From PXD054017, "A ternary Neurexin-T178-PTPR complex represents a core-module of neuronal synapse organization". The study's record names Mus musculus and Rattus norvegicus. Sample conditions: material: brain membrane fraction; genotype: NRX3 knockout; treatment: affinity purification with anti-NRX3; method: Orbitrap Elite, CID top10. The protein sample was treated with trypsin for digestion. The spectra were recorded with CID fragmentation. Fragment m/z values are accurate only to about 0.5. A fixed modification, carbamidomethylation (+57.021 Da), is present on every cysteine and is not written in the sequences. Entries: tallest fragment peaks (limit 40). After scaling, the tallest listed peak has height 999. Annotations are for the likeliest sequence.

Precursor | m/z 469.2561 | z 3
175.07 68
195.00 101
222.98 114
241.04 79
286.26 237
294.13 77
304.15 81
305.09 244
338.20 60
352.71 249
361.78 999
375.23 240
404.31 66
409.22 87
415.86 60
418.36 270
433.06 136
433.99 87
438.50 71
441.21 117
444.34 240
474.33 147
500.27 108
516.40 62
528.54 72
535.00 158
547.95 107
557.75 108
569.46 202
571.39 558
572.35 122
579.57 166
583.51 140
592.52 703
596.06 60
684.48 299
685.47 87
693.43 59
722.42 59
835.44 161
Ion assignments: [(175.07, "y1 +R"), (375.23, "y3 +TV"), (474.33, "y4 +V"), (571.39, "y5 +P"), (286.26, "y5²⁺"), (684.48, "y6 +L"), (535.00, "y9²⁺ +RLD"), (592.52, "y10²⁺ +D"), (441.21, "y11³⁺ +H"), (222.98, "b2 +(+27.99)-GH"), (338.20, "b3 +D"), (304.15, "b5²⁺ +RL"), (722.42, "b6 +D"), (361.78, "b6²⁺"), (835.44, "b7 +L"), (418.36, "b7²⁺"), (516.40, "b9²⁺ +PV"), (583.51, "y10-H2O²⁺"), (352.71, "b6-H2O²⁺"), (409.22, "b7-H2O²⁺"), (572.35, "y5 iso1"), (685.47, "y6 iso1")]
Sequence: (+27.99)-GHDRLDLPVTVR
Reliability: 0.80
Neutral mass: 1404.746 Da